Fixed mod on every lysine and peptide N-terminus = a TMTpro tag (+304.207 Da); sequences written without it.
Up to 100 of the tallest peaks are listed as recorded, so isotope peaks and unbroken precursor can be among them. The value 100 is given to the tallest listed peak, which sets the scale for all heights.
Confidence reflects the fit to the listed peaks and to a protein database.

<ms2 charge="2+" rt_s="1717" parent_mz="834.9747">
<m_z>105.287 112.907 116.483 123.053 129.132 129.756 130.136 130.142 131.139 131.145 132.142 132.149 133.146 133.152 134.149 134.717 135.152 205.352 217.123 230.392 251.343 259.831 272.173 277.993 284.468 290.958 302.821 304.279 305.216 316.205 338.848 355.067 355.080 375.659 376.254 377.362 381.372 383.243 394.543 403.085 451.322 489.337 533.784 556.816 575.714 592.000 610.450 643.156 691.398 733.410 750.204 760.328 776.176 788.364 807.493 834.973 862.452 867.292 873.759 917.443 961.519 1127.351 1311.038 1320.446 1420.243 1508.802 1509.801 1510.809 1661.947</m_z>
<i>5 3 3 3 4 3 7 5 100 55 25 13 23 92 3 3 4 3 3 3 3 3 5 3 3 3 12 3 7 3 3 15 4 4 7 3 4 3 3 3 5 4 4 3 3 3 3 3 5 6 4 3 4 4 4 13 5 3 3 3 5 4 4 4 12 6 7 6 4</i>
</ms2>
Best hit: ALEDEVQEK - very strong, 98%
Modifications: only the fixed ones; Chemical formula: C60[13C]14H123N13[15N]4O25; Theoretical neutral mass: 1667.9227 Da; Bonds covered: 6 of 8; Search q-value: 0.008; Species: Mus musculus; Observed mass: 1667.935 Da
Fragment annotation:
129.132,reporter
130.136,reporter
130.142,reporter
131.139,reporter
131.145,reporter
132.142,reporter
132.149,reporter
133.146,reporter
133.152,reporter
134.149,reporter
135.152,reporter
305.216,cleaved tag
376.254,b1
451.322,y1
489.337,b2
691.398,y3-NH3
733.410,b4
807.493,y4
834.973,precursor²⁺
862.452,b5
961.519,b6

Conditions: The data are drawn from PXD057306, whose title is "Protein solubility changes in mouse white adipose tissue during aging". The sample was taken from Mus musculus. Conditions of this sample: run type: fraction series; material: white adipose tissue; fraction: basic pH reverse phase fraction 12. Protease: trypsin. MS2 spectra: HCD, acquired on Q Exactive HF.